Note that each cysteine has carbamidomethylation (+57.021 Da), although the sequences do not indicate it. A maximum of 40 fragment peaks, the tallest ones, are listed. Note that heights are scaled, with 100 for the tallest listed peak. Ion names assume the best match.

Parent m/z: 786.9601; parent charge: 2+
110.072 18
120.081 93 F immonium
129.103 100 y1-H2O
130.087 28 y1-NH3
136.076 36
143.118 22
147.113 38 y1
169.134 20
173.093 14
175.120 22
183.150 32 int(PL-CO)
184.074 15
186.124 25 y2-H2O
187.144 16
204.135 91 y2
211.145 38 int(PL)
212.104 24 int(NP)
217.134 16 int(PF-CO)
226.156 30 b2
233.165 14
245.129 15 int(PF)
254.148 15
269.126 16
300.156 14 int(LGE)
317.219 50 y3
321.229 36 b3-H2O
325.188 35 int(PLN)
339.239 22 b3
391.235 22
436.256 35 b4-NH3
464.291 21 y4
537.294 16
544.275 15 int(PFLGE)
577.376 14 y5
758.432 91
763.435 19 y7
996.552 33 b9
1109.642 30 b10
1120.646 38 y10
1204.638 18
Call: KPLNPFLGELFLGK (99%)
Modified residues: none
Formula: C77H121N17O18
Monoisotopic mass: 1571.9076 Da
Explained intensity: 72%
Backbone bonds with an ion: 9 of 13
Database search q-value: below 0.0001
Protein: Oxysterol binding protein (NCU08578, Q7S021)
Residues: 101-114
Taxon: Neurospora crassa
Order taken from the database: K1-P2, P5-L7, G8-E9

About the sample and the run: Material from Neurospora crassa was analysed. The sample: strain: FGSC 2489; genotype: wild type; medium: Vogel's salts, pre-grown on 2% sucrose; treatment: cellobiose; dose: 0.5%; time: 2 minute. Proteolytic enzyme: trypsin. The instrument in this experiment was Q Exactive.